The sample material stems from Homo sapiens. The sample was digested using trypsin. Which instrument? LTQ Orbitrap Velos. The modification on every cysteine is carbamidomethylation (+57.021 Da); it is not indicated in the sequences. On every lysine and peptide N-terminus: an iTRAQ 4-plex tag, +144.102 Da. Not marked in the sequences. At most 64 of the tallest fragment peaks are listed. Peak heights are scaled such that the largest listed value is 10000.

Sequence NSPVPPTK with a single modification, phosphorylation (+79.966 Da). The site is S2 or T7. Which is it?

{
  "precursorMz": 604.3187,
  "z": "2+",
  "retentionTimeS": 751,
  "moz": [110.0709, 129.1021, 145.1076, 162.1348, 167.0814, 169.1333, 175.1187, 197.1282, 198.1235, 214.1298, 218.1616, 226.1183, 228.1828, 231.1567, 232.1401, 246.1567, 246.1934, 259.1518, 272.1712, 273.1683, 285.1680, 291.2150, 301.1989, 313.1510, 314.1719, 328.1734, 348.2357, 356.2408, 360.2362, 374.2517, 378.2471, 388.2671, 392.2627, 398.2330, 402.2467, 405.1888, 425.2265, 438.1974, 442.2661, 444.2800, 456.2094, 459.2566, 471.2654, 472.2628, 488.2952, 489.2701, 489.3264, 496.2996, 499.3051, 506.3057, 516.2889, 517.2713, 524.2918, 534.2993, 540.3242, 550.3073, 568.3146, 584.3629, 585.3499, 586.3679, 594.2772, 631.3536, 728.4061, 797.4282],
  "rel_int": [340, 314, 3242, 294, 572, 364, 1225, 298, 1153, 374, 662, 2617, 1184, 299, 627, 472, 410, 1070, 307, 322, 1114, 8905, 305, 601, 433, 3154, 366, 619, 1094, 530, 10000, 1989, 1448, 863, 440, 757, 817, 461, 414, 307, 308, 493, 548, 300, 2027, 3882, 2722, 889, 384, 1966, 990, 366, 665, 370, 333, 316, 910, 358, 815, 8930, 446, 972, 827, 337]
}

The site of modification is S2; the peptide is NS[Phospho]PVPPTK. A fit to y2 at 392.2627 and y4 at 586.3679 is obtained with S2 and not with T7.

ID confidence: 0.99
Ions assigned: y1 291.2150, y2 392.2627, y4 586.3679, b1 259.1518, y2-18 374.2517, b2-98 328.1734, b3-98 425.2265, b4-98 524.2918, a1 231.1567, cleaved tag 145.1076